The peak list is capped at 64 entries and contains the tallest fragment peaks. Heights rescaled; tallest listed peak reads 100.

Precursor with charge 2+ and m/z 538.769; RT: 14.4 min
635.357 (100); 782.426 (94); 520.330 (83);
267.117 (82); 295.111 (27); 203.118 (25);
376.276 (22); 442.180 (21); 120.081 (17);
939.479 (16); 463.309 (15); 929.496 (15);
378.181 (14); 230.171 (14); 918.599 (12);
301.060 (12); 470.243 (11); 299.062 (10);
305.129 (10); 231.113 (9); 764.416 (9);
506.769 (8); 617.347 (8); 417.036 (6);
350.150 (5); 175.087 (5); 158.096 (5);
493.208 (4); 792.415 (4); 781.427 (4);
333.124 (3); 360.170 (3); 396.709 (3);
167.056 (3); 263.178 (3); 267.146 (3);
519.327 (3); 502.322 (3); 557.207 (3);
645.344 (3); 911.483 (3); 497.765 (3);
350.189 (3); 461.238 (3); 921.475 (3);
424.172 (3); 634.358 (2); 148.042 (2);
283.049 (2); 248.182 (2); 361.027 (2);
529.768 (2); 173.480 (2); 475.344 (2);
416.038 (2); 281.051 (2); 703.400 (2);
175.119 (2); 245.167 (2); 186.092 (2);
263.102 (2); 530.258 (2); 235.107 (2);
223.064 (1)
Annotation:
  120.081 F immonium
  230.171 cleaved tag
  231.113 b(2)-CH4SO
  235.107 internal-FD-CO
  263.102 internal-FD
  267.117 a(2)
  295.111 b(2)
  376.276 y(1)
  378.181 b(3)-CH4SO
  424.172 b(3)-H2O
  442.180 b(3)
  463.309 y(2)
  493.208 b(4)-CH4SO
  502.322 y(3)-H2O
  506.769 precursor-CH4SO^2
  520.330 y(3)
  529.768 precursor-H2O^2
  530.258 precursor-NH3^2
  557.207 b(4)
  617.347 y(4)-H2O
  635.357 y(4)
  764.416 y(5)-H2O
  782.426 y(5)
  911.483 y(6)-H2O
  929.496 y(6)
Likeliest peptide: M[Oxidation]FFDGSK[TMT6plex]
Chance of being right: 0.99
Mods: oxidation on M1 and a TMT 6/10/11-plex tag on K7 | Elemental formula: C46[13C]4H74N9[15N]O14S | Explained intensity: 75%

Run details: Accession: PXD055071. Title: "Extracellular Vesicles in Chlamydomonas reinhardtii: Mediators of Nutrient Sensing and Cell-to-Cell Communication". Source organism: Chlamydomonas reinhardtii. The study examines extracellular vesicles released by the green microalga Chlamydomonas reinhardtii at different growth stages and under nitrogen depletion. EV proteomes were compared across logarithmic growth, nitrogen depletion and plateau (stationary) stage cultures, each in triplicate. Proteins were cut into peptides with trypsin. Instrument: Orbitrap Fusion; fragmentation: HCD.